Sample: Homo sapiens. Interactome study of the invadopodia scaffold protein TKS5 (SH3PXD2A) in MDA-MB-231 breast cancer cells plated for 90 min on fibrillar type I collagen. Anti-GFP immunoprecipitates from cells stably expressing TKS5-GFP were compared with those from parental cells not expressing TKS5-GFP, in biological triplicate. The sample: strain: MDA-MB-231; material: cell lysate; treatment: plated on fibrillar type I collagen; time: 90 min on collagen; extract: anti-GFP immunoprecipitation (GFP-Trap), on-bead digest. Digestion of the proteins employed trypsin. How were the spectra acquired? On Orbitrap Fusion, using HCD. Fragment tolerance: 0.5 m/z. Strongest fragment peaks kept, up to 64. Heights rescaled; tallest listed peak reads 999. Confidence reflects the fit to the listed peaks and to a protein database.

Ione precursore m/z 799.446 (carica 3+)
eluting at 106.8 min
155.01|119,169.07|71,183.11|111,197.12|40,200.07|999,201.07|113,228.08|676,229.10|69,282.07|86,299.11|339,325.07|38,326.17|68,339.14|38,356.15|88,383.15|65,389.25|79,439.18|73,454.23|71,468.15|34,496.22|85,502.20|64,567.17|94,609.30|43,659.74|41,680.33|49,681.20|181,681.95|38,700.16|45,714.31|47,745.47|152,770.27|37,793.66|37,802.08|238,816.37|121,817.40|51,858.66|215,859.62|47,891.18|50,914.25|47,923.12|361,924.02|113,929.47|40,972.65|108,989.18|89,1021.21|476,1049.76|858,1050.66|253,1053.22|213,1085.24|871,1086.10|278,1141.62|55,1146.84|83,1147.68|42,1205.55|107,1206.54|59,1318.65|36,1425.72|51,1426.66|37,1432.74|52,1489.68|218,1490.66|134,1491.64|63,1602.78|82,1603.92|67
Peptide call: NLAGPVEIIGNIM(+15.99)EISNLLNKK
Certainty: 0.99
Close rivals: none in contention
Explained intensity: 72%
Measured neutral mass: 2395.316 Da
Residues whose order the peaks leave open: M13-E14, S16-L18, N20-K22
Peak labels:
155.01|119 = unknown,169.07|71 = unknown,183.11|111 = unknown,197.12|40 = unknown,200.07|999 = a_2,201.07|113 = unknown,228.08|676 = b_2,229.10|69 = unknown,282.07|86 = b_3-NH3,299.11|339 = b_3,325.07|38 = unknown,326.17|68 = unknown,339.14|38 = b_4-NH3,356.15|88 = b_4,383.15|65 = unknown,389.25|79 = y_3,439.18|73 = unknown,454.23|71 = unknown,468.15|34 = unknown,496.22|85 = unknown,502.20|64 = y_4,567.17|94 = unknown,609.30|43 = unknown,659.74|41 = y_11 2+,680.33|49 = unknown,681.20|181 = b_7 or y_18 3+,681.95|38 = unknown,700.16|45 = unknown,714.31|47 = unknown,745.47|152 = y_13 2+,770.27|37 = unknown,793.66|37 = unknown,802.08|238 = y_14 2+,816.37|121 = y_7,817.40|51 = y_7 iso1,858.66|215 = y_15 2+,859.62|47 = unknown,891.18|50 = unknown,914.25|47 = unknown,923.12|361 = y_16 2+,924.02|113 = unknown,929.47|40 = y_8,972.65|108 = y_17 2+,989.18|89 = unknown,1021.21|476 = y_18 2+,1049.76|858 = y_19 2+,1050.66|253 = unknown,1053.22|213 = unknown,1085.24|871 = y_20 2+,1086.10|278 = unknown,1141.62|55 = y_21 2+,1146.84|83 = unknown,1147.68|42 = unknown,1205.55|107 = y_10,1206.54|59 = y_10 iso1,1318.65|36 = y_11,1425.72|51 = unknown,1426.66|37 = unknown,1432.74|52 = y_12,1489.68|218 = y_13,1490.66|134 = y_13 iso1,1491.64|63 = unknown,1602.78|82 = y_14,1603.92|67 = y_14 iso1